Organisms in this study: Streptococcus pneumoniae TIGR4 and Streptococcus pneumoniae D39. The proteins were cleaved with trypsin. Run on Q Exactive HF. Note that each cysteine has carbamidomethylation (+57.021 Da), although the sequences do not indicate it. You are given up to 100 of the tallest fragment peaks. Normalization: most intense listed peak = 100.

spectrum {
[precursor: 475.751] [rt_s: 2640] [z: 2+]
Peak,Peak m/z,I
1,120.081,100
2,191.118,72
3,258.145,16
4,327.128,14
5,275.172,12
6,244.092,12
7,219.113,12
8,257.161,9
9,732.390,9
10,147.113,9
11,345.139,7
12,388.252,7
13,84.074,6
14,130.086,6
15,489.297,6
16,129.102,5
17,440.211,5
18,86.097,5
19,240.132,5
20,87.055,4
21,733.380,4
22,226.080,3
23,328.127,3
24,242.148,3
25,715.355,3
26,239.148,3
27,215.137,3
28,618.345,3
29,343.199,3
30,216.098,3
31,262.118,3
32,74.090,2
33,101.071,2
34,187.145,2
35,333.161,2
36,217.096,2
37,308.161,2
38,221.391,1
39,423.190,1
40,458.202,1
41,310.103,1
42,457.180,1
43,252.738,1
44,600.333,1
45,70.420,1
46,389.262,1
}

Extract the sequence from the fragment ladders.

The precursor has m/z 475.751 and charge 2+, which gives a neutral mass of 949.487 Da.

Reading from the C-terminal end, the y series starts at water plus a proton (19.018):
y1 147.113: +128.095 = K
y2 275.172: +128.059 = Q
y3 388.252: +113.080 = L/I
y4 489.297: +101.045 = T
y5 618.345: +129.048 = E
y6 732.390: +114.045 = N
Step from the final y ion to the whole peptide (MH+): 218.10 = a gap that fits A + F (order open)

b series, read from the N-terminus, starting from a proton (1.007):
b2 219.113: +218.106 = a gap that fits A + F (order open)
b3 333.161: +114.048 = N

Combined: {218.106}NETLQK. These steps give only the mass of each gap. Read L as L or I.

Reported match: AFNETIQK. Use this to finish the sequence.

218.106 = AF (calculated 218.106)
Its calculated mass is 949.487 Da, and the precursor gives 949.487.

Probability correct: 99%
Labelled peaks: [(86.097, "immonium L/I"), (87.055, "immonium N"), (101.071, "immonium Q"), (120.081, "immonium F"), (129.102, "y1-H2O"), (130.086, "y1-NH3"), (147.113, "y1"), (191.118, "a2"), (216.098, "internal-NE-CO"), (219.113, "b2"), (226.080, "internal-NE-H2O"), (242.148, "internal-IQ"), (244.092, "internal-NE"), (257.161, "y2-H2O"), (258.145, "y2-NH3"), (262.118, "internal-FN"), (275.172, "y2"), (327.128, "internal-NET-H2O"), (333.161, "b3"), (343.199, "internal-TIQ"), (345.139, "internal-NET"), (388.252, "y3"), (489.297, "y4"), (600.333, "y5-H2O"), (618.345, "y5"), (715.355, "y6-NH3"), (732.390, "y6")]